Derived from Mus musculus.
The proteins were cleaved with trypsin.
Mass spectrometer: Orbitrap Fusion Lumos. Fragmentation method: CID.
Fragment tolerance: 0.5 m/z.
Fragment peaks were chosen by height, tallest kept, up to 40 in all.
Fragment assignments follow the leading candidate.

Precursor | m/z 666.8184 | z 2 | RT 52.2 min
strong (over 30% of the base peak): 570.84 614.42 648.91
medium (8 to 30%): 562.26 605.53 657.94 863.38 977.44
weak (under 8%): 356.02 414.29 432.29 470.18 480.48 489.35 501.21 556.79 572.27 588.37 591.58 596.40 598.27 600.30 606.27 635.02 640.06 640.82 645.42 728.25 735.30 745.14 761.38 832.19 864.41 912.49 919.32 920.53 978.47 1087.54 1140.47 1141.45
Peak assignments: 356.02 is y3 | 470.18 is y4 | 598.27 is y6 | 414.29 is b2 | 501.21 is b3 | 588.37 is b4 | 735.30 is b5 | 863.38 is b7 | 977.44 is b8 | 1140.47 is b9 | 657.94 is precursor-H2O 2+ | 864.41 is b7 isotope | 978.47 is b8 isotope | 1141.45 is b9 isotope
Best candidate: (+229.16)-ALSSM(+15.99)GANYSS
Estimated confidence: 99%
Elemental formula: C52[13C]4H90N13[15N]O21S
Calculated monoisotopic mass: 1331.6230 Da
Precursor error: -0.6 ppm
Matched intensity: 21%
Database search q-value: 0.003
Observed mass: 1331.622 Da
Peptide ends: one end was not made by the enzyme
Residues the ladder does not order: A1-L2, G6-A7